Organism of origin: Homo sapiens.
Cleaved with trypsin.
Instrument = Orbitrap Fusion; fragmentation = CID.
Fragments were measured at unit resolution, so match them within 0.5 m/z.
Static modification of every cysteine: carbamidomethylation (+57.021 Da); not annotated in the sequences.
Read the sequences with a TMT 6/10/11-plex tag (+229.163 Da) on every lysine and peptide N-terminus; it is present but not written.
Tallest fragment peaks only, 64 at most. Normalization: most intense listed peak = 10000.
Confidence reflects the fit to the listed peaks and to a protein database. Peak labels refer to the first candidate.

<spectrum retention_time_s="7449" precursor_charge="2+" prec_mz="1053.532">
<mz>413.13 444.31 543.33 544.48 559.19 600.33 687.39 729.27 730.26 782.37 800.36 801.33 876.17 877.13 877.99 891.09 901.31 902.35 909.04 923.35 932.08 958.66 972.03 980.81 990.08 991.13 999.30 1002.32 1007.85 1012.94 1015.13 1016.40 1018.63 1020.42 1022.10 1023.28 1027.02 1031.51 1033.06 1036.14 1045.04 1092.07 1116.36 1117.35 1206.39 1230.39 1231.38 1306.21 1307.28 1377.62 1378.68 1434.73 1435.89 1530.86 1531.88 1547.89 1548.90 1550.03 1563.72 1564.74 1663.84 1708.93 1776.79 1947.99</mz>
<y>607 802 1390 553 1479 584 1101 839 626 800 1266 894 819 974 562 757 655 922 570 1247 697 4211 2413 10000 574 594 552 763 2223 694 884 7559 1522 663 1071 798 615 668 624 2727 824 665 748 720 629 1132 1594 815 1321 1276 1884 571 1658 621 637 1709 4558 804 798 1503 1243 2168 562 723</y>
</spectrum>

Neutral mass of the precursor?
The m/z less the proton mass (1.00728), all multiplied by 2, is 2105.049 Da.

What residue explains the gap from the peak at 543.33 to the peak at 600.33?
Here the gap is 57.00, a match for glycine (G) with its residue mass of 57.02.

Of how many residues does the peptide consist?
Length: 18 residues.

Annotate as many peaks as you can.
444.31 is b2; 543.33 is b3; 544.48 is b3 13C; 559.19 is y5; 600.33 is b4; 687.39 is b5; 729.27 is y7; 800.36 is b6; 876.17 is y8; 901.31 is b7; 980.81 is b16^2+; 1016.40 is b17^2+; 1377.62 is b11; 1434.73 is b12; 1530.86 is b13-NH3; 1531.88 is b13-NH3 13C; 1547.89 is b13; 1563.72 is y15

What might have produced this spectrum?
  TIVGSITNTNFGICHDAG, probability 99%

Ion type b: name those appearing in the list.
b2, b3, b4, b5, b6, b7, b11, b12, b13, b16 and b17.

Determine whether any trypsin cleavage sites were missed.
Missed cleavages: none.